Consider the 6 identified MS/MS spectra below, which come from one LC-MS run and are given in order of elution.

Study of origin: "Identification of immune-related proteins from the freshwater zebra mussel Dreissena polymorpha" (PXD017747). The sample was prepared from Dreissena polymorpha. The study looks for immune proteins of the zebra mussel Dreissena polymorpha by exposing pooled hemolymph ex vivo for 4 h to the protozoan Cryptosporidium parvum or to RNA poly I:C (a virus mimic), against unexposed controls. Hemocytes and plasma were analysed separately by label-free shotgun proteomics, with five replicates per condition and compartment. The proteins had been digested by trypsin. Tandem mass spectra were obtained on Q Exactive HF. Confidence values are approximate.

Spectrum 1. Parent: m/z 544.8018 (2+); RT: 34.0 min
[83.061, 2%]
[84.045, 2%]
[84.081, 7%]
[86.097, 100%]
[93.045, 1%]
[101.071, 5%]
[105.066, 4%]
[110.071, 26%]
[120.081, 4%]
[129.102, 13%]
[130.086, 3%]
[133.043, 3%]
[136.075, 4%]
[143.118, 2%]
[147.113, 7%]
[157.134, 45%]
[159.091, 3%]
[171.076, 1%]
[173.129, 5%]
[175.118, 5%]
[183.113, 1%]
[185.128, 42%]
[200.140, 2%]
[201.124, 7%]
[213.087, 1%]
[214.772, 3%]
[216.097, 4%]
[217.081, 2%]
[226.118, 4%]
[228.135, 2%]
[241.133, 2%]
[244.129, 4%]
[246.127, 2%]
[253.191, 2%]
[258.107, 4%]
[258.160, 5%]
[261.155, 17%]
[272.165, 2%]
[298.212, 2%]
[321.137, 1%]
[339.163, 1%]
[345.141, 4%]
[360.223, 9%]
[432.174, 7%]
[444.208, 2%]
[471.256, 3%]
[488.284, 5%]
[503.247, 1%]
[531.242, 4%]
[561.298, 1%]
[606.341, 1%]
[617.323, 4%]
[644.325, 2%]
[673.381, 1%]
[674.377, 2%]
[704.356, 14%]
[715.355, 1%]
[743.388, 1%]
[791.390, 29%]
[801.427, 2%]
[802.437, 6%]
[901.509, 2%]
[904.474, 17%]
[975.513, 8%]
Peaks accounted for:
84.045,imm E-H2O
84.081,imm K-NH3
86.097,imm L/I
101.071,imm Q
129.102,y1-H2O
130.086,y1-NH3
147.113,y1
157.134,a2
173.129,internal-LS-CO
183.113,internal-LS-H2O
185.128,b2
200.140,internal-QV-CO
201.124,internal-LS
217.081,internal-SE
228.135,internal-QV
244.129,y2-NH3
258.107,internal-EQ
261.155,y2
298.212,b3
345.141,internal-SEQ
360.223,y3
432.174,internal-SSEQ
444.208,internal-SEQV
471.256,y4-NH3
488.284,y4
617.323,y5
704.356,y6
791.390,y7
904.474,y8
975.513,y9
Likeliest peptide: LALSSEQVNK
Confidence: 99%
Modifications: none
Chemical formula: C46H81N13O17
Mass error: +1.6 ppm
Protein match: Uncharacterized protein (DPMN_026950, A0A9D4RET4)

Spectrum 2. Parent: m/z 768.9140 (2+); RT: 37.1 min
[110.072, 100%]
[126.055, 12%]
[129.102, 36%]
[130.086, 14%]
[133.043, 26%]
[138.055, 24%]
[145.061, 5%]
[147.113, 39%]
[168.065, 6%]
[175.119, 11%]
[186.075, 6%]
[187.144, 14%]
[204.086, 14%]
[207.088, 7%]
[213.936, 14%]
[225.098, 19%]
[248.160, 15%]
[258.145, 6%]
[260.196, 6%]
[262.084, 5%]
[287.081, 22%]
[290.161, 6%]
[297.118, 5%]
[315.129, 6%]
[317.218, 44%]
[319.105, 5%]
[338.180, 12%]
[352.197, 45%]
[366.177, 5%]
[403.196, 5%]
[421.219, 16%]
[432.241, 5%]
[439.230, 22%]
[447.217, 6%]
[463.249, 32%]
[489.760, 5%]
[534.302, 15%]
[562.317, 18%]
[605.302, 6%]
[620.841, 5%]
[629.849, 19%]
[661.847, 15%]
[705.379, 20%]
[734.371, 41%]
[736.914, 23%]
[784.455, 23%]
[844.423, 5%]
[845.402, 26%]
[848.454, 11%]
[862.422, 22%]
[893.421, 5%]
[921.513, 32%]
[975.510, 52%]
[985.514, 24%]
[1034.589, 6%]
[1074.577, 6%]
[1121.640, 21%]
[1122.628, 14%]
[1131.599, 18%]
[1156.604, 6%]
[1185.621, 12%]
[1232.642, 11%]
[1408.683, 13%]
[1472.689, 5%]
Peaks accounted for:
110.072,imm H
129.102,y1-H2O
130.086,y1-NH3
147.113,y1
187.144,a2
260.196,y2
317.218,y3
338.180,internal-LHS
352.197,b3
421.219,b4-H2O
432.241,y4
439.230,b4
447.217,b8++
534.302,b5-H2O
629.849,y12-CH4SO++
661.847,y12++
736.914,precursor-CH4SO++
784.455,y8-CH4SO
848.454,y8
893.421,b8
921.513,y9-CH4SO
985.514,y9
1156.604,b11-CH4SO
1185.621,y11
Likeliest peptide: TLHSIHGM[Oxidation]IVDGLK
Confidence: 99%
Modifications: oxidation on M8
Chemical formula: C67H113N19O20S
Mass error: +0.3 ppm
Protein match: Uncharacterized protein (DPMN_026951, A0A9D4LUD5)

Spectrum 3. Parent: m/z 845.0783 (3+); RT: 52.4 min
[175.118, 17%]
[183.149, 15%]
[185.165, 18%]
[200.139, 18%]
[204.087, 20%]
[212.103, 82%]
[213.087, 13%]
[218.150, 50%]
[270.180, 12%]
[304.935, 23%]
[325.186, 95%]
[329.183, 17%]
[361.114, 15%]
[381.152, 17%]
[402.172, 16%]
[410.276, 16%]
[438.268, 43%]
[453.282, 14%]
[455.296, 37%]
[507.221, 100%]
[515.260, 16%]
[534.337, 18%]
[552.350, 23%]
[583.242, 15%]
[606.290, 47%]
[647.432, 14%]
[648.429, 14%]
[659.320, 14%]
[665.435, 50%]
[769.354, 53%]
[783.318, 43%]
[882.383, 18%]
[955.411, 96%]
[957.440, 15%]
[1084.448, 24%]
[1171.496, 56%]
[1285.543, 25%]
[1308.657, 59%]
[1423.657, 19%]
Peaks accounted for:
183.149,a2
200.139,y2-H2O
212.103,internal-PN
213.087,internal-PD
218.150,y2
325.186,b3
329.183,y3-H2O
361.114,internal-C[Carbamidomethyl]EA
410.276,a4
438.268,b4
453.282,internal-PNIK
455.296,internal-NIKV
507.221,y4
552.350,internal-PNIKV
606.290,y5
647.432,b6-H2O
665.435,b6
769.354,y6
955.411,y8
1084.448,y9
1171.496,y10
1285.543,y11
Likeliest peptide: LPNIKVPDKDQNSEGEYVC[Carbamidomethyl]EAK
Confidence: 98%
Modifications: carbamidomethylation on C19
Chemical formula: C108H173N29O39S
Mass error: -1.4 ppm
Protein match: Ig-like domain-containing protein (DPMN_071236, A0A9D3Z6K6)

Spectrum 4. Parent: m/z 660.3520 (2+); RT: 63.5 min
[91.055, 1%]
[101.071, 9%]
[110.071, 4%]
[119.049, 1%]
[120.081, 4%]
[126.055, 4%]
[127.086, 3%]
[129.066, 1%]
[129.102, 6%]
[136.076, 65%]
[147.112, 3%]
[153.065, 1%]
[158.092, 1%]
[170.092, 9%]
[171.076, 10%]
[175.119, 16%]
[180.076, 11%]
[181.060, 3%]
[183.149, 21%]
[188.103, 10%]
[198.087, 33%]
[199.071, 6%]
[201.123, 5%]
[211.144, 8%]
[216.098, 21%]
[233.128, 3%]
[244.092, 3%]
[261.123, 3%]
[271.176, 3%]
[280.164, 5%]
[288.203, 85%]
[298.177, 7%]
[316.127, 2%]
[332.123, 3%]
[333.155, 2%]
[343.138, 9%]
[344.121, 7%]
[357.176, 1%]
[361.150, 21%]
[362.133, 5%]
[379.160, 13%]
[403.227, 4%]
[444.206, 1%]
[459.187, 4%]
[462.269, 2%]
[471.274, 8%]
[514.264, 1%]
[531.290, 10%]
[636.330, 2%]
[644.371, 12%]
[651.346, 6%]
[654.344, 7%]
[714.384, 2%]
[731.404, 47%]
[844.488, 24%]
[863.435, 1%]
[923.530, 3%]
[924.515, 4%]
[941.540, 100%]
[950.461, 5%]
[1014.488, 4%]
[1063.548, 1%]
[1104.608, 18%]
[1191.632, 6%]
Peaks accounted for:
101.071,a1
136.076,imm Y
158.092,y1-NH3
175.119,y1
183.149,internal-PL-CO
188.103,a2
198.087,b2-H2O
199.071,b2-NH3
201.123,internal-LS
211.144,internal-PL
216.098,b2
233.128,internal-YP-CO
244.092,internal-QD
261.123,internal-YP
271.176,y2-NH3
280.164,internal-PLS-H2O
288.203,y2
298.177,internal-PLS
357.176,internal-IQD
361.150,b3-H2O
362.133,b3-NH3
379.160,b3
403.227,y3
444.206,internal-SIQD
459.187,b4-NH3
462.269,y8-H2O++
471.274,y8++
514.264,y4-NH3
531.290,y4
644.371,y5
651.346,precursor-H2O++
654.344,internal-PLSIQD
714.384,y6-NH3
731.404,y6
844.488,y7
923.530,y8-H2O
924.515,y8-NH3
941.540,y8
1014.488,b9-H2O
1104.608,y9
1191.632,y10
Likeliest peptide: QSYPLSIQDIR
Confidence: 99%
Modifications: none
Chemical formula: C58H94N16O19
Mass error: +1.0 ppm
Protein match: Uncharacterized protein (DPMN_191779, A0A9D3XZT7)

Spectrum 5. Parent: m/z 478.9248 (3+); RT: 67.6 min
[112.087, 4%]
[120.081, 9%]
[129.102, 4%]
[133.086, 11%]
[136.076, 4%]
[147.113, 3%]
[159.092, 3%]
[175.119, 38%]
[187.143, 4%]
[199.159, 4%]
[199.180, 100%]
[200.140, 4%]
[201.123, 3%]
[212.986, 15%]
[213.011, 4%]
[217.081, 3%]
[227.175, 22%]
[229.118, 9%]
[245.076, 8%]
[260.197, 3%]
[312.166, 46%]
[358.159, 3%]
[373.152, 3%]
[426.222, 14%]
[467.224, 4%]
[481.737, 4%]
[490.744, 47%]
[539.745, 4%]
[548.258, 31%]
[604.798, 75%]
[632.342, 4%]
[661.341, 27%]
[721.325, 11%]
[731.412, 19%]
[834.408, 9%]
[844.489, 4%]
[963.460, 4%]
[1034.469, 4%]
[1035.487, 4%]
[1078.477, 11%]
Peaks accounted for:
112.087,imm R-NH3
136.076,imm Y
175.119,y1
199.180,a2
201.123,internal-ID-CO
217.081,internal-DE-CO
227.175,b2
229.118,internal-ID
245.076,internal-DE
312.166,y4++
358.159,internal-IDE
426.222,y6++
467.224,y3
481.737,y7-H2O++
490.744,y7++
539.745,y8-NH3++
548.258,y8++
604.798,y9++
661.341,y10++
721.325,y5-NH3
834.408,y6-NH3
963.460,y7-NH3
1078.477,y8-NH3
Likeliest peptide: LLIDELDRYER
Confidence: 99%
Modifications: none
Chemical formula: C63H103N17O21
Mass error: +0.8 ppm
Protein match: Methyltransferase domain-containing protein (DPMN_097580, A0A9D4LBD6)

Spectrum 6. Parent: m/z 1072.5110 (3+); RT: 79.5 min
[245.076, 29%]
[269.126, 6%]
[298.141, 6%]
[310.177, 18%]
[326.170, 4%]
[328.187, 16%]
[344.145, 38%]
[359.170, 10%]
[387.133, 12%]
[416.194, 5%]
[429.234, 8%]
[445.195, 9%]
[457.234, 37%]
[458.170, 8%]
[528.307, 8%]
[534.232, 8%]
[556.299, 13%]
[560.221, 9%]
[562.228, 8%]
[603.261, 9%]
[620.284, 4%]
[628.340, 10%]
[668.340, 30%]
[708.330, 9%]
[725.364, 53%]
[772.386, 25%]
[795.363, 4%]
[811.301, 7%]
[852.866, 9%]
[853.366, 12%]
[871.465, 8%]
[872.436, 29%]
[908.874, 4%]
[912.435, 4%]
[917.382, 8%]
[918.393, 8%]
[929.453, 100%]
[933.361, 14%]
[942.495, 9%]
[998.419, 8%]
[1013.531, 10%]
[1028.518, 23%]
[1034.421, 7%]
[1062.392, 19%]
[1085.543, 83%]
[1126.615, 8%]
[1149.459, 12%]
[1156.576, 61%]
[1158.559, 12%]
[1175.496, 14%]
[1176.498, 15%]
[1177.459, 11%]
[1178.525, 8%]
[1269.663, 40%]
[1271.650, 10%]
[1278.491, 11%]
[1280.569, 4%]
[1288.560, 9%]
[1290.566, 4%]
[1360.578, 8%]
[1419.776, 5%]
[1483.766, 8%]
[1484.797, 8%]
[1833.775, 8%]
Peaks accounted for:
245.076,internal-DE
269.126,internal-GPN
310.177,y2
328.187,b3
344.145,internal-VDE
359.170,internal-PNF
416.194,internal-FGPN
429.234,a4
445.195,internal-DEVT
457.234,b4
528.307,a5
556.299,b5
668.340,y5
708.330,y6-NH3
725.364,y6
795.363,b14++
852.866,b15++
853.366,b15++ iso1
872.436,y7
908.874,b16-NH3++
912.435,y8-NH3
917.382,b16++
929.453,y8
1028.518,y9
1085.543,y10
1156.576,y11
1269.663,y12
1833.775,b16
Likeliest peptide: LVDEVTDPTM[Oxidation]KDDNDEILAGVGFGPNFYK
Confidence: 99%
Modifications: oxidation on M10
Chemical formula: C142H215N33O50S
Mass error: +3.0 ppm
Protein match: Dyp-type peroxidase C-terminal domain-containing protein (DPMN_065845, A0A9D4BSD4)